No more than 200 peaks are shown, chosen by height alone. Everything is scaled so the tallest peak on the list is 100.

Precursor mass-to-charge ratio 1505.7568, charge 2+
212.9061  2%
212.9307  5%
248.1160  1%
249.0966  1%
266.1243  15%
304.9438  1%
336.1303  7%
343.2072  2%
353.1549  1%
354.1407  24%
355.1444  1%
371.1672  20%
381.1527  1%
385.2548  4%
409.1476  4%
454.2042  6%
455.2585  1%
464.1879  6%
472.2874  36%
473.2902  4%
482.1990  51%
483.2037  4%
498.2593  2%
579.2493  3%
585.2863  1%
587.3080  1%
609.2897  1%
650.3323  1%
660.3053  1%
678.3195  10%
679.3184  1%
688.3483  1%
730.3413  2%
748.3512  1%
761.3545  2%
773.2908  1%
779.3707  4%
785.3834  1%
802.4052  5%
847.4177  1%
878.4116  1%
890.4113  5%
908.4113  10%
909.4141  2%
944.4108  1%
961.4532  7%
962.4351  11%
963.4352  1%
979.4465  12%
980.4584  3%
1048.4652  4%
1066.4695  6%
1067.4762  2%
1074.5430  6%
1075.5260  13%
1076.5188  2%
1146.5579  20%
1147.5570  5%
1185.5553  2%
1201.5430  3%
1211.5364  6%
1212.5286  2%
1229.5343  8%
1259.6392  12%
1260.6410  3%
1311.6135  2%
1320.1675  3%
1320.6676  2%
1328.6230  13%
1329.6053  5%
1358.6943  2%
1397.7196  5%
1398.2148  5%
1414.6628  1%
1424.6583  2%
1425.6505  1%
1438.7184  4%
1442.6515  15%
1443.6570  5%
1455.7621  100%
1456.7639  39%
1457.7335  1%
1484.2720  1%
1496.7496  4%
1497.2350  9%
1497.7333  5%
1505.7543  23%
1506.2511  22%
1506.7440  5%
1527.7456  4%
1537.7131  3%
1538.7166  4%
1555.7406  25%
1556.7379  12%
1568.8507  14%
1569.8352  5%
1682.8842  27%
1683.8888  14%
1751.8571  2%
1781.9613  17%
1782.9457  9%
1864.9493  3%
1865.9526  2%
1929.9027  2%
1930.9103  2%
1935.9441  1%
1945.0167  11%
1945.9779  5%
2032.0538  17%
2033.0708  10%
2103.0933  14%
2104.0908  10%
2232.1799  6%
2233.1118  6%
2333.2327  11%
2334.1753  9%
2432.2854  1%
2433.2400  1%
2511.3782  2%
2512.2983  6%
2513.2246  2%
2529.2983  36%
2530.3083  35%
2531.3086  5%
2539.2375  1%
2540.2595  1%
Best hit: TDHQPVTEASYVNIPVIALC(+57.02)NTDSPLR
Conf.: 0.99
Other contenders: n/a
Modifications: carbamidomethylation on C20 | Calculated mass: 3009.4866 Da | Source protein: Small ribosomal subunit protein uS2 (DPMN_026449, A0A9D4REK5) | Neutral mass: 3009.499 Da | Residues whose order the peaks leave open: T1-D2, N21-T22, P25-R27
Interpreted peaks: internal HQ 266.1243; b3-H2O 336.1303; b3 354.1407; b3 M+1 355.1444; internal DHQ 381.1527; y3 385.2548; a4 454.2042; y4-NH3 455.2585; b4-H2O 464.1879; y4 472.2874; y4 M+1 473.2902; b4 482.1990; b4 M+1 483.2037; internal PVTEA 498.2593; b5 579.2493; internal PVTEAS 585.2863; y5 587.3080; b6-H2O 660.3053; b6 678.3195; b6 M+1 679.3184; b7-H2O 761.3545; b7 779.3707; y7-NH3 785.3834; y7 802.4052; b8-H2O 890.4113; b8 908.4113; b8 M+1 909.4141; y8 962.4351; y8 M+1 963.4352; b9 979.4465; b9 M+1 980.4584; b10-H2O 1048.4652; b10 1066.4695; b10 M+1 1067.4762; y9 1075.5260; y10 1146.5579; y10 M+1 1147.5570; a11 1201.5430; b11-H2O 1211.5364; b11 1229.5343; y11 1259.6392; y11 M+1 1260.6410; y24-H2O 2+ 1320.1675; y24-H2O 2+ M+1 1320.6676; b12 1328.6230; y12 1358.6943; y25 2+ 1397.7196; y25 2+ M+1 1398.2148; a13 1414.6628; b13-H2O 1424.6583; b13-H2O M+1 1425.6505; y13-NH3 1438.7184; b13 1442.6515; b13 M+1 1443.6570; y13 1455.7621; y13 M+1 1456.7639; precursor-H2O 2+ 1496.7496; precursor-NH3 2+ 1497.2350; precursor-NH3 2+ M+1 1497.7333; precursor 2+ 1505.7543; precursor 2+ M+1 1506.2511; precursor 2+ M+2 1506.7440; a14 1527.7456; b14-H2O 1537.7131; b14-NH3 1538.7166; b14 1555.7406; b14 M+1 1556.7379; y14 1568.8507; y15 1682.8842; y15 M+1 1683.8888; b16 1751.8571; y16 1781.9613; b17 1864.9493; b17 M+1 1865.9526; y17 1945.0167; y18 2032.0538; y18 M+1 2033.0708; y19 2103.0933; y19 M+1 2104.0908; y23-NH3 2512.2983; y23 2529.2983; y23 M+1 2530.3083; y23 M+2 2531.3086; b23 2539.2375; b23 M+1 2540.2595

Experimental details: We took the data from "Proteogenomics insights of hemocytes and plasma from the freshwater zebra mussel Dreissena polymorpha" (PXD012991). Taxonomy: Dreissena polymorpha. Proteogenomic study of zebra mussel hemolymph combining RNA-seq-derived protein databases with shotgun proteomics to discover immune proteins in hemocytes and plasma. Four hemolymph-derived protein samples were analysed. Enzyme used for proteolysis: trypsin. The peptides were measured on Q Exactive.